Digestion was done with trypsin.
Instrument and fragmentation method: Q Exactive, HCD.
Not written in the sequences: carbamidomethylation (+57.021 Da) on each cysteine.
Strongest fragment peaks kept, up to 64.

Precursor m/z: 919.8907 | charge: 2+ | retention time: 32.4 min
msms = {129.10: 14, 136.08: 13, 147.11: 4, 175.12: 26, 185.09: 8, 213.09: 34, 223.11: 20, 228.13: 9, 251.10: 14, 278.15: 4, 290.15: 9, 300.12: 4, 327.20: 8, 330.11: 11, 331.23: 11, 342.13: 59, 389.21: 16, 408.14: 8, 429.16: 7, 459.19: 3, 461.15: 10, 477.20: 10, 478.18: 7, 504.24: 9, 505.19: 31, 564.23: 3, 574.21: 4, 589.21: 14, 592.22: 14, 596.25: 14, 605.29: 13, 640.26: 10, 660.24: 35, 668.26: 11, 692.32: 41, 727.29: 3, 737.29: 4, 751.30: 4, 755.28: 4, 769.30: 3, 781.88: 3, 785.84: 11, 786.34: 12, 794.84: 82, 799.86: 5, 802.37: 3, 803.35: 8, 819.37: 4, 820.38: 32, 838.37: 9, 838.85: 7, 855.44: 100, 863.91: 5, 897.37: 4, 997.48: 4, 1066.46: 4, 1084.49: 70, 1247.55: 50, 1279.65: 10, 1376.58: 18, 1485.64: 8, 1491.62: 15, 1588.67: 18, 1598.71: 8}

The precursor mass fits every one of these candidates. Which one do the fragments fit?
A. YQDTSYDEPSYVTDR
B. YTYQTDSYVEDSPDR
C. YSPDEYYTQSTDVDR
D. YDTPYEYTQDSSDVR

YSPDEYYTQSTDVDR, choice C. Per candidate, the matched b and y ions number 3 for A, 3 for B, 16 for C and 6 for D.

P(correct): 99%
Ions assigned:
- y1, 175.12
- y2, 290.15
- y3, 389.21
- y4, 504.24
- y5, 605.29
- y6, 692.32
- y7, 820.38
- y9, 1084.49
- y10, 1247.55
- y11, 1376.58
- y12, 1491.62
- y13, 1588.67
- y13 2+, 794.84
- b2, 251.10
- b5, 592.22
- b6, 755.28
- y7-H2O, 802.37
- y7-NH3, 803.35
- y13-H2O 2+, 785.84
- b5-H2O, 574.21
- a2, 223.11
- a5, 564.23
- a6, 727.29
- int SP, 185.09
- int PD, 213.09
- int SPD, 300.12
- int PDE, 342.13
- int DEY, 408.14
- int SPDE, 429.16
- int PDEY, 505.19
- int PDEYY, 668.26
- int PDEYYT, 769.30
- immonium Y, 136.08
- y13-H2O 2+ isotope, 786.34